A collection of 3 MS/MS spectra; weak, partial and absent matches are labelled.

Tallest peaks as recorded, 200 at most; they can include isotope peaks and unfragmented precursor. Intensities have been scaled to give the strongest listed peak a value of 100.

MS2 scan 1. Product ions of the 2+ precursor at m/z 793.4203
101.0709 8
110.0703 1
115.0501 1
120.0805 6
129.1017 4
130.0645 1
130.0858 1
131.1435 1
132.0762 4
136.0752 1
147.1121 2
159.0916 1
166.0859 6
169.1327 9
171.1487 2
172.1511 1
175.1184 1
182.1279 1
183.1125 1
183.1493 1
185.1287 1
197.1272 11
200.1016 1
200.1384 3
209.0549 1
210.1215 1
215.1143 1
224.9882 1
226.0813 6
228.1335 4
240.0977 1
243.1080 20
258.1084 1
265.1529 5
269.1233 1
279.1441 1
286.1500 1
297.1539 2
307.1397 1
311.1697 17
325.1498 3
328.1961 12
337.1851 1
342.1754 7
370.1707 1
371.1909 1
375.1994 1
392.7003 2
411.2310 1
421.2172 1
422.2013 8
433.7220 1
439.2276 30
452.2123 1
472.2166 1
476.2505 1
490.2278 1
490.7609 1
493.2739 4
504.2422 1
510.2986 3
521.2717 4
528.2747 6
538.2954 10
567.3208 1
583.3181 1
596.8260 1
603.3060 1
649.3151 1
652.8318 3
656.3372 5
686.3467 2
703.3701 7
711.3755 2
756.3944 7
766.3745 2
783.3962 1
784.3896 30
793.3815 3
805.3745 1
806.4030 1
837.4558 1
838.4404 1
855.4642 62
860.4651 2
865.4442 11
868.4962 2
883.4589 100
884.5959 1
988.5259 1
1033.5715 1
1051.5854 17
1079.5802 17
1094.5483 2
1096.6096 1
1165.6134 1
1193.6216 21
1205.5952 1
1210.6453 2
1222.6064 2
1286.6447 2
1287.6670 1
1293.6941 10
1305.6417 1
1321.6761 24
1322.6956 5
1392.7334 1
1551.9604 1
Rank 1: ERLEQQVPVNQVF (confident)
Elemental formula: C70H112N20O22
Calculated monoisotopic mass: 1584.8260 Da
Bonds covered: 10 of 12
Measured neutral mass: 1584.826 Da
What each peak is:
m/z 101.07: immonium Q
m/z 120.08: immonium F
m/z 166.09: y(1)+
m/z 169.13: int. VP-CO
m/z 197.13: int. VP
m/z 200.14: int. QV-CO
m/z 215.11: int. NQ-CO
m/z 228.13: int. QV
m/z 240.10: int. EQ-H2O
m/z 243.11: int. NQ
m/z 258.11: int. EQ
m/z 265.15: y(2)+
m/z 269.12: b(2)-NH3+
m/z 286.15: b(2)+
m/z 311.17: int. PVN
m/z 342.18: int. VNQ
m/z 371.19: int. LEQ
m/z 375.20: y(3)-H2O+
m/z 392.70: b(6)++
m/z 433.72: b(7)-NH3++
m/z 439.23: int. PVNQ
m/z 490.23: y(4)-NH3+
m/z 490.76: b(8)++
m/z 528.27: b(4)+
m/z 538.30: int. PVNQV
m/z 652.83: b(11)-NH3++
m/z 656.34: b(5)+
m/z 686.35: y(6)-NH3+
m/z 703.37: y(6)+
m/z 756.39: a(6)+
m/z 766.37: b(6)-H2O+
m/z 784.39: b(6)+
m/z 855.46: a(7)+
m/z 865.44: b(7)-H2O+
m/z 883.46: b(7)+
m/z 1051.59: a(9)+
m/z 1079.58: b(9)+
m/z 1193.62: b(10)+
m/z 1321.68: b(11)+

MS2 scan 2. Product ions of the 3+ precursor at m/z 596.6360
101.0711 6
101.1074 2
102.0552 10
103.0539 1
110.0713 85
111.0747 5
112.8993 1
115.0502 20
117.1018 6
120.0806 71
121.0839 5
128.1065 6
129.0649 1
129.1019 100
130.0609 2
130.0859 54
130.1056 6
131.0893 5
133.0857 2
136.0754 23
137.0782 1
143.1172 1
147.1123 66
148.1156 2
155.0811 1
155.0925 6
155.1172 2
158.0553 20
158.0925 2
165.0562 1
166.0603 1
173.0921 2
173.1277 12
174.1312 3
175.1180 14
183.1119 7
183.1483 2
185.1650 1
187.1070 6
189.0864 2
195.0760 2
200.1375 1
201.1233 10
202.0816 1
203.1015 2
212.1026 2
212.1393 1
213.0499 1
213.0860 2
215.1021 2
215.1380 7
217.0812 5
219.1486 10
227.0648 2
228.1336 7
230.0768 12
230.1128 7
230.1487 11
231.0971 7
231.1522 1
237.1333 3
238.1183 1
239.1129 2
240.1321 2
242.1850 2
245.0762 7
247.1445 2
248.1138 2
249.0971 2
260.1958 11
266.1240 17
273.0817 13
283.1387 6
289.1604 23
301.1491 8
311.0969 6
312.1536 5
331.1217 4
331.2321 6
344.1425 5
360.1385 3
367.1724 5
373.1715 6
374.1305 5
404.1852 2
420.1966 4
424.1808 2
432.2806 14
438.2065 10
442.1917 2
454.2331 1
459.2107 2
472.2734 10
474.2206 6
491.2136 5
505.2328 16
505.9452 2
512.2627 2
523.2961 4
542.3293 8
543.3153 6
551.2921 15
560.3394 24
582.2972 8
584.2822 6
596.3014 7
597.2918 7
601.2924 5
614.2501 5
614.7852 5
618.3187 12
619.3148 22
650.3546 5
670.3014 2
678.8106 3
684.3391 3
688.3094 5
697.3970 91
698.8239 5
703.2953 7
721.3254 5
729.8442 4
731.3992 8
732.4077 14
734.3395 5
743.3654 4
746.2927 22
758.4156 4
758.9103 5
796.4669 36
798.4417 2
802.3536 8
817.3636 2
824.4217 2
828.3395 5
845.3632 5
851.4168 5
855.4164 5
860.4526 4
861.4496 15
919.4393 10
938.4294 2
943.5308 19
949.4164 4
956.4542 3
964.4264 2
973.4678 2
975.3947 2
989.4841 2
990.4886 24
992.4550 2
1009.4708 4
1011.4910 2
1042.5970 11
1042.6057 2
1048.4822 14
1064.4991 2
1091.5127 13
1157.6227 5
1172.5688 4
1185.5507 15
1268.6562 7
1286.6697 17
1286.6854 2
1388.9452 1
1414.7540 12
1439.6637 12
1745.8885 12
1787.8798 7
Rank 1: (carb)-NDTKEDVFVHQTAIK (probable)
Elemental formula: C77H122N22O27
Calculated monoisotopic mass: 1786.8850 Da
Bonds covered: 14 of 14
Measured neutral mass: 1786.886 Da
What each peak is:
m/z 101.07: immonium Q
m/z 101.11: immonium K
m/z 102.06: immonium E
m/z 110.07: immonium H
m/z 111.07: immonium H M+1
m/z 120.08: immonium F
m/z 121.08: immonium F M+1
m/z 129.10: y(1)-H2O+
m/z 130.06: a(1)+
m/z 130.09: y(1)-NH3+
m/z 130.11: y(1)-H2O+ M+1
m/z 131.09: y(1)-NH3+ M+1
m/z 147.11: y(1)+
m/z 148.12: y(1)+ M+1
m/z 155.08: int. TA-H2O
m/z 158.06: b(1)+
m/z 173.09: int. TA
m/z 187.11: int. DV-CO
m/z 189.09: int. DT-CO
m/z 212.10: int. QT-H2O
m/z 212.14: int. TK-H2O
m/z 215.10: int. DV
m/z 217.08: int. DT
m/z 219.15: int. VF-CO
m/z 227.06: int. ED-H2O
m/z 230.11: int. QT
m/z 230.15: int. TK
m/z 231.15: int. TK M+1
m/z 237.13: int. VH
m/z 242.19: y(2)-H2O+
m/z 245.08: int. ED
m/z 247.14: int. VF
m/z 260.20: y(2)+
m/z 266.12: int. HQ
m/z 273.08: b(2)+
m/z 283.14: int. QTA-H2O
m/z 301.15: int. QTA
m/z 331.23: y(3)+
m/z 344.14: int. EDV
m/z 367.17: int. HQT
m/z 373.17: int. KED
m/z 374.13: b(3)+
m/z 432.28: y(4)+
m/z 438.21: int. HQTA
m/z 472.27: y(8)++
m/z 474.22: int. DTKE
m/z 491.21: int. EDVF
m/z 505.95: y(13)+++
m/z 512.26: int. FVHQ
m/z 542.33: y(5)-H2O+
m/z 543.32: y(5)-NH3+
m/z 560.34: y(5)+
m/z 614.79: b(10)++
m/z 670.30: b(11)-NH3++
m/z 678.81: b(11)++
m/z 697.40: y(6)+
m/z 746.29: b(6)+
m/z 758.42: y(13)++
m/z 758.91: y(13)++ M+1
m/z 796.47: y(7)+
m/z 817.36: a(7)+
m/z 828.34: b(7)-NH3+
m/z 845.36: b(7)+
m/z 943.53: y(8)+
m/z 975.39: b(8)-NH3+
m/z 1042.60: y(9)+
m/z 1091.51: b(9)+
m/z 1157.62: y(10)+
m/z 1268.66: y(11)-H2O+
m/z 1286.67: y(11)+
m/z 1414.75: y(12)+
m/z 1439.66: b(12)-H2O+
m/z 1787.88: p+

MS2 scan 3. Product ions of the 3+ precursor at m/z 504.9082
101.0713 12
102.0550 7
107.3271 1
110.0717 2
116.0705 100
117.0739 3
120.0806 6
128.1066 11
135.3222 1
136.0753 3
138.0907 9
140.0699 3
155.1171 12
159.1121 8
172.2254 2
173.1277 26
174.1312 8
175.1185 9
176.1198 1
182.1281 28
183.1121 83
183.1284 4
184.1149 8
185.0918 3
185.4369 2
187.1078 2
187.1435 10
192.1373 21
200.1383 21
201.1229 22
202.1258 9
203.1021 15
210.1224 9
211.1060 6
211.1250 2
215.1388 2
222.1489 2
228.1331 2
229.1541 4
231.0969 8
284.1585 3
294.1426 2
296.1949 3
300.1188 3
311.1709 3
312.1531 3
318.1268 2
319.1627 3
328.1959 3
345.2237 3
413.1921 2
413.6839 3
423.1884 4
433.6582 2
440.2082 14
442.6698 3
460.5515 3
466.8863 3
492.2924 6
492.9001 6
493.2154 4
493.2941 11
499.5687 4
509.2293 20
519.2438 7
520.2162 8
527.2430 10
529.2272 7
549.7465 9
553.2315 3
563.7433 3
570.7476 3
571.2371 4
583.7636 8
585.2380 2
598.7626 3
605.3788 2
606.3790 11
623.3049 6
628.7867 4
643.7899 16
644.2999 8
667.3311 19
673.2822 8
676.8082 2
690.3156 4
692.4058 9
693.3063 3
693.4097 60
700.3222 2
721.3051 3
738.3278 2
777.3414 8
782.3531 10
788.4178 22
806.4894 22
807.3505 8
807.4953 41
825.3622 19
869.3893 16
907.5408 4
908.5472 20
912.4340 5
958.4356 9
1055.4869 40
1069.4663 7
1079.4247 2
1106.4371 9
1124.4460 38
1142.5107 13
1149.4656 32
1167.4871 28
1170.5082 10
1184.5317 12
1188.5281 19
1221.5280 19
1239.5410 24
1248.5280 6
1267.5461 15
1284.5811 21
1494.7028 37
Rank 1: QVTESVSDSITVLP, carrying a calcium ion in place of two protons (+37.947 Da) at an undetermined site (possible)
Measured neutral mass: 1511.703 Da
What each peak is:
m/z 101.07: a(1)+
m/z 102.06: immonium E
m/z 116.07: y(1)+
m/z 117.07: y(1)+ M+1
m/z 200.14: a(2)+
m/z 210.12: b(2)-H2O+
m/z 211.11: b(2)-NH3+
m/z 211.13: b(2)-H2O+ M+1
m/z 228.13: b(2)+
m/z 229.15: y(2)+
m/z 300.12: int. TES-H2O
m/z 311.17: b(3)-H2O+
m/z 312.15: b(3)-NH3+
m/z 318.13: int. TES
m/z 440.21: b(4)-H2O+
m/z 527.24: b(5)-H2O+
m/z 782.35: y(7)+
m/z 869.39: y(8)+
m/z 1055.49: y(10)+
m/z 1167.49: b(11)-H2O+
m/z 1184.53: y(11)+
m/z 1267.55: b(12)-NH3+

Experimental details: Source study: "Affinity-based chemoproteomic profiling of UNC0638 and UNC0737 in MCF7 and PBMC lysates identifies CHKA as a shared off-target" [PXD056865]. The biological source of the sample is Homo sapiens. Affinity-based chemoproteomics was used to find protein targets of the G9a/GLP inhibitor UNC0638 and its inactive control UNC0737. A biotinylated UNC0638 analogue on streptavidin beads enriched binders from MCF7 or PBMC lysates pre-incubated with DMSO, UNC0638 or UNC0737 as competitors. The digestion used trypsin. Instrument | Q Exactive. The peak lists were processed by MaxQuant, which moves fragments of known charge to their 1+ m/z.